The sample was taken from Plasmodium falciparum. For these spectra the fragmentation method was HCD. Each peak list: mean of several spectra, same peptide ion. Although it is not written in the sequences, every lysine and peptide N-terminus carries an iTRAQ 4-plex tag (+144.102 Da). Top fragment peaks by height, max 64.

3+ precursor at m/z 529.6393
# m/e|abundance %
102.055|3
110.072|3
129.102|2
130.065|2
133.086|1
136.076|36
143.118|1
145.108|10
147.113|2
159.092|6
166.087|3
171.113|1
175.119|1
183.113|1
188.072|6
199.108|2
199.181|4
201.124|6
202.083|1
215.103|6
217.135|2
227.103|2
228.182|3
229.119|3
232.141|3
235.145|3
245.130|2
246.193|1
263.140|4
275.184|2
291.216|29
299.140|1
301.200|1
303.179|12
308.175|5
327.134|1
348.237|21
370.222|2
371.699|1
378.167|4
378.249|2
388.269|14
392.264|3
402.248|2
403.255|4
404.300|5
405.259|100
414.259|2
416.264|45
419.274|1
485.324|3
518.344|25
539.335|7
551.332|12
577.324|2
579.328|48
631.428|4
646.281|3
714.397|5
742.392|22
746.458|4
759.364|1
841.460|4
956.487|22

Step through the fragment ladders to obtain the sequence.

Converting the precursor at m/z 529.6393 (3+) to neutral mass gives 1585.896 Da.

y series | from C-terminus | start H2O + H+ (19.018):
y1 291.216: +272.198 = K(+144.10)
y2 348.237: +57.021 = G
y3 405.259: +57.022 = G
y4 518.344: +113.085 = L/I
y5 631.428: +113.084 = L/I
y6 746.458: +115.030 = D
Last y ion to MH+: 840.45 = unidentified residues

In the b series, reading runs from the N-terminus and begins at a proton (1.007):
b1 232.141: +231.134 = S with the terminal +144.10
b2 303.179: +71.038 = A
b3 416.264: +113.085 = L/I
b4 579.328: +163.064 = Y
b5 742.392: +163.064 = Y
b6 841.460: +99.068 = V
b7 956.487: +115.027 = D

So the match is SALYYVDLIGGK, and its mass works out to 1585.896 Da. These steps cannot tell L from I.

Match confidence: very strong
Labelled peaks: 136.076 immonium Y; 143.118 IG-CO internal; 145.108 whole tag; 171.113 IG internal; 201.124 DL-CO internal; 215.103 VD internal; 229.119 DL internal; 232.141 b1; 235.145 YV-CO internal; 263.140 YV internal; 275.184 a2; 291.216 y1; 299.140 YY-CO internal; 303.179 b2; 327.134 YY internal; 348.237 y2; 378.167 YVD internal; 388.269 a3; 405.259 y3; 414.259 y7-H2O++; 416.264 b3; 518.344 y4; 551.332 a4; 577.324 y9-H2O++; 579.328 b4; 631.428 y5; 714.397 a5; 742.392 b5; 746.458 y6; 841.460 b6; 956.487 b7